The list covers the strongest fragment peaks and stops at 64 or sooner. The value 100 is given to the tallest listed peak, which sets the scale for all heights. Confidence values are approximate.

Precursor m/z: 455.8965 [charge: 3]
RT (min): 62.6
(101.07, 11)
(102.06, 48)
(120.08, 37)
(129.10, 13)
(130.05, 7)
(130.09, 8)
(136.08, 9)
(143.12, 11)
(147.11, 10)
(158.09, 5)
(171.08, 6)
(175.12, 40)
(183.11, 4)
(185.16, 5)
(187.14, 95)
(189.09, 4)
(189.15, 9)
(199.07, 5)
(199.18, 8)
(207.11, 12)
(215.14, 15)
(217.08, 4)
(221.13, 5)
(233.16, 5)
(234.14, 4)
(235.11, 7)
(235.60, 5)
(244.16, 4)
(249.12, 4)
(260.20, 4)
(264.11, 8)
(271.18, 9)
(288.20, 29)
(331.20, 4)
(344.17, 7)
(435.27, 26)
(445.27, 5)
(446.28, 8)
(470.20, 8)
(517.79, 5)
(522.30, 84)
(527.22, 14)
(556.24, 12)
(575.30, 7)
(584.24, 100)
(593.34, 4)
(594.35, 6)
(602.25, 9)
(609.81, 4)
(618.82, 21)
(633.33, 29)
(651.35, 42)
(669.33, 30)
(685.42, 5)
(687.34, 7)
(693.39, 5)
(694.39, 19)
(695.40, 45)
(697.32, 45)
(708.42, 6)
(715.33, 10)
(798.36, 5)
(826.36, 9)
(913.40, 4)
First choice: ESDRGGLESFIR
Probability correct: 0.99
Modified residues: none; Error: -0.6 ppm; Matched intensity: 62%; Bond coverage: 9 of 11; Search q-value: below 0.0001; Taxon: Marchantia polymorpha; Neutral mass: 1364.668 Da
Marked peaks: 102.06 = a1+; 120.08 = imm(F); 158.09 = y1-NH3+; 175.12 = y1+; 189.09 = a2+; 199.07 = b2-H2O+; 207.11 = int SF-CO; 217.08 = b2+; 235.11 = int SF; 235.60 = b4-H2O++; 264.11 = b5-H2O++; 271.18 = y2-NH3+; 288.20 = y2+; 435.27 = y3+; 470.20 = b4-H2O+; 517.79 = y9++; 522.30 = y4+; 527.22 = b5-H2O+; 575.30 = y10++; 584.24 = b6-H2O+; 602.25 = b6+; 609.81 = y11-H2O++; 618.82 = y11++; 633.33 = y5-H2O+; 651.35 = y5+; 687.34 = a7+; 697.32 = b7-H2O+; 715.33 = b7+; 826.36 = b8-H2O+; 913.40 = b9-H2O+

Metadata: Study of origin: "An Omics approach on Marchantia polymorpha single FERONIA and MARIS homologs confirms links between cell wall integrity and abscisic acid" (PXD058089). Source organism: Marchantia polymorpha. Sample details: run type: fraction series; material: thallus with rhizoids; pooled conditions: Tak-1, Tak-2, Mpfer-1, Mpmri-1; extract: strong cation exchange fractionation; fraction: SCX fraction 8. The digest was prepared with trypsin. Setup: Q Exactive Plus, HCD.